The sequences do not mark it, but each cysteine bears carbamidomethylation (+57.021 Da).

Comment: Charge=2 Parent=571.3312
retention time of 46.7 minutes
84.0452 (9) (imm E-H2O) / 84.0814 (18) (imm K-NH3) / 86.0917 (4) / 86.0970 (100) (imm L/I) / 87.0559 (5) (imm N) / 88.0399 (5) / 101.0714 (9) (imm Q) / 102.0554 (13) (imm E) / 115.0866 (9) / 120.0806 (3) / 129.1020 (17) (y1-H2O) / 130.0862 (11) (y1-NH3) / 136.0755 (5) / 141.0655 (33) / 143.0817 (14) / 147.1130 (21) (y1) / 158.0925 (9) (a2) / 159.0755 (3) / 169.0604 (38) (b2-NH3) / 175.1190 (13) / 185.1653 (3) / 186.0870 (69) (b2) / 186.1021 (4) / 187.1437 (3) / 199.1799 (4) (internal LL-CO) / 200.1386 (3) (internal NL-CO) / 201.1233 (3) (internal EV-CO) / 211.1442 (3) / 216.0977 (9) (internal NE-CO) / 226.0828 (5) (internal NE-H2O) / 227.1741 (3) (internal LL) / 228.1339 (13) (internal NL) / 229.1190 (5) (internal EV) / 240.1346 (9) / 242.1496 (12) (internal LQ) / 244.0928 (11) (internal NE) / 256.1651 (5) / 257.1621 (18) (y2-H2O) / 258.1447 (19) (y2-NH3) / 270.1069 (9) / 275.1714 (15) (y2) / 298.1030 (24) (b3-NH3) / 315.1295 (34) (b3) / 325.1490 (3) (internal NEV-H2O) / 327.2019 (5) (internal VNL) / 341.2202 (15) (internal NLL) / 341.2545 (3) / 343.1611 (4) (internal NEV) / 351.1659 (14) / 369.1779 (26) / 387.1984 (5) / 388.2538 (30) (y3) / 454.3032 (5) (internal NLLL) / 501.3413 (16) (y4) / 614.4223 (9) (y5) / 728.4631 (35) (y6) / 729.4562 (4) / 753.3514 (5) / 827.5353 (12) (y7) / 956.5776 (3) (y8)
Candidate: ANEVNLLLQK 99%
Explained intensity: 78%
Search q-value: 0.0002
Protein: D-erythrose-4-phosphate dehydrogenase (epd, P0A9B8)
Protein's organism: Escherichia coli
Neutral mass: 1140.648 Da

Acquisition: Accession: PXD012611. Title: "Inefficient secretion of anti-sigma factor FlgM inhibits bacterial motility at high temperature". Sample from Escherichia coli. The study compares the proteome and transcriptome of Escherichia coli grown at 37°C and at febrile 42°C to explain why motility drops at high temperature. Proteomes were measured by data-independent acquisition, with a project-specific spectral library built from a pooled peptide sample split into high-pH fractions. Digestion: trypsin. Run on Q Exactive.